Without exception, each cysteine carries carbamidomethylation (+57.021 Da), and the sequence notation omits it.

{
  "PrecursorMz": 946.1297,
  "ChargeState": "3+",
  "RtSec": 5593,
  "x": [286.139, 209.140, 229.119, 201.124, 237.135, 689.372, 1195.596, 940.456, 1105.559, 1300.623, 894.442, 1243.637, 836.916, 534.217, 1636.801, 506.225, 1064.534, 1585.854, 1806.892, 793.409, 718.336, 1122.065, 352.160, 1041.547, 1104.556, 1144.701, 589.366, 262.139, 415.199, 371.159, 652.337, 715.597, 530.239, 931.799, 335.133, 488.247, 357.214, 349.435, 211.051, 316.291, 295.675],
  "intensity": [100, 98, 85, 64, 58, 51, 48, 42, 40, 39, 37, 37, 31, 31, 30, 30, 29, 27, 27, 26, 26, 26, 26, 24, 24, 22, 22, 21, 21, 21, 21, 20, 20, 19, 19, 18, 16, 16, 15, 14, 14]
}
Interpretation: HVDNYSIDELTGDIRDVIEGLGYDK
Confidence: 90%
Modified residues: none | Chemical formula: C123H190N32O45 | Theoretical neutral mass: 2835.3563 Da | Precursor error: +3.9 ppm | Share of listed intensity explained: 40% | Backbone bonds with an ion: 8 of 24 | Measured neutral mass: 2835.367 Da
Marked peaks:
209.140	a2
237.135	b2
262.139	y2
286.139	int GDI
352.160	b3
415.199	b7^2
652.337	y6
689.372	y12^2
894.442	y8
940.456	p-17^3
1104.556	y20^2
1300.623	y23^2

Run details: The protein sample was treated with trypsin for digestion. Fragmentation = HCD.